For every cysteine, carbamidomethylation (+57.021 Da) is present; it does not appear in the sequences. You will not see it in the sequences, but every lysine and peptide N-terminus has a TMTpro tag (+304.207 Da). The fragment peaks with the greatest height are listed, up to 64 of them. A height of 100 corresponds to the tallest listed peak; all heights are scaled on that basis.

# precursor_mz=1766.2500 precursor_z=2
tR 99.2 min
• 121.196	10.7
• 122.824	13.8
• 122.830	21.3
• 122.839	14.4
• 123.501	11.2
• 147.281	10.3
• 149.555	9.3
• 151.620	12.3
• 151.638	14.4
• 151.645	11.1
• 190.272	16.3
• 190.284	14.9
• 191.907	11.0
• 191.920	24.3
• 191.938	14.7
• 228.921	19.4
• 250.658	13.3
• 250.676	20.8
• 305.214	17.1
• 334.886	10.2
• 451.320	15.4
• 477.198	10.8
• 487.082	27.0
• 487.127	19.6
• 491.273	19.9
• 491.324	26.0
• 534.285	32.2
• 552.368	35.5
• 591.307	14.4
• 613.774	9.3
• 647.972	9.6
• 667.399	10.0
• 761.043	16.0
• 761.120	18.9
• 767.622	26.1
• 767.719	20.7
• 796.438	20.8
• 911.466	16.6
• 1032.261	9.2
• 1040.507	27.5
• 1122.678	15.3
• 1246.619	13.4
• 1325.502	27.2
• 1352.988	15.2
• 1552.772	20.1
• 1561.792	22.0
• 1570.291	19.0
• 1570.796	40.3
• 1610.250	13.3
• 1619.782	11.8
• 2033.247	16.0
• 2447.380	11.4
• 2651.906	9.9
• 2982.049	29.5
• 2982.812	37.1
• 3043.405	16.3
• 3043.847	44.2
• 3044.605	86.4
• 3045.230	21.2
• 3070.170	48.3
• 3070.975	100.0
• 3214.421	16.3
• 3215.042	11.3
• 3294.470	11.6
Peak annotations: 451.320 is y1+, 552.368 is y2+, 667.399 is y3+, 796.438 is y4+, 911.466 is y5+, 1040.507 is y6+, 534.285 is b2+, 591.307 is b3+, 1122.678 is b5+, 1552.772 is y11-H3PO4+, 305.214 is intact tag
Best candidate: NDGVKES(ph)S(ph)ES(ph)TNTT(ph)IEDEDTK
Probability: 35%
Competing matches: NDGVKES(ph)S(ph)ES(ph)TNT(ph)TIEDEDTK - 25%; NDGVKES(ph)S(ph)ES(ph)T(ph)NTTIEDEDTK - 20%; none of these - 20%
The doubt is over which residue is modified.
Source protein: Calcium/calmodulin-dependent protein kinase type II subunit alpha (Camk2a, P11798) | Position in protein: 324-344 | Taxon: Mus musculus | Precursor neutral mass: 3530.485 Da

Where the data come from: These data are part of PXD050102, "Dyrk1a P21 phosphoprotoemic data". Biological source: Mus musculus. Experimental condition: material: whole brain; time: postnatal day 21; extract: phosphopeptide immunoaffinity enrichment. Protease for the digest: trypsin. Fragmentation was carried out by HCD, with Orbitrap Fusion as the instrument.